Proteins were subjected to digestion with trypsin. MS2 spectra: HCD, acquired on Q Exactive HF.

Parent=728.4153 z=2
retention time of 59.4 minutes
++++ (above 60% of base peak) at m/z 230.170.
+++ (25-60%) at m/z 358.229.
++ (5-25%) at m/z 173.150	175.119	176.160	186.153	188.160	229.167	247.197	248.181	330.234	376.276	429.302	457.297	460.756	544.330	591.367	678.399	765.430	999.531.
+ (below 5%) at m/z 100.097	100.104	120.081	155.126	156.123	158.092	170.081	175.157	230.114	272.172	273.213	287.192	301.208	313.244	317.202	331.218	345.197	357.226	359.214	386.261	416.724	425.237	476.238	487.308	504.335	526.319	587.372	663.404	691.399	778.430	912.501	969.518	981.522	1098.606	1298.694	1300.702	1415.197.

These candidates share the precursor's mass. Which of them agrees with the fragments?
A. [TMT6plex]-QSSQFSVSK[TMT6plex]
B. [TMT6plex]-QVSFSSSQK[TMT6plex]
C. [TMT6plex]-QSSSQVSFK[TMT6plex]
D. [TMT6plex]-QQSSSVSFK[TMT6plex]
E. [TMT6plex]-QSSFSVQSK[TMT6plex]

[TMT6plex]-QVSFSSSQK[TMT6plex], listed as B.

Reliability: 99%
Ion assignments: cleaved tag (230.170), b1 (358.229), a1 (330.234), y1 (376.276), b2 (457.297), b3 (544.330), y7 (999.531), a2 (429.302), y3 (591.367), y4 (678.399), y5 (765.430), y8 (1098.606), b4 (691.399), b3-H2O (526.319), y2 (504.335), y6 (912.501), b5 (778.430), a4 (663.404), y2-NH3 (487.308), F immonium (120.081), y7-H2O (981.522)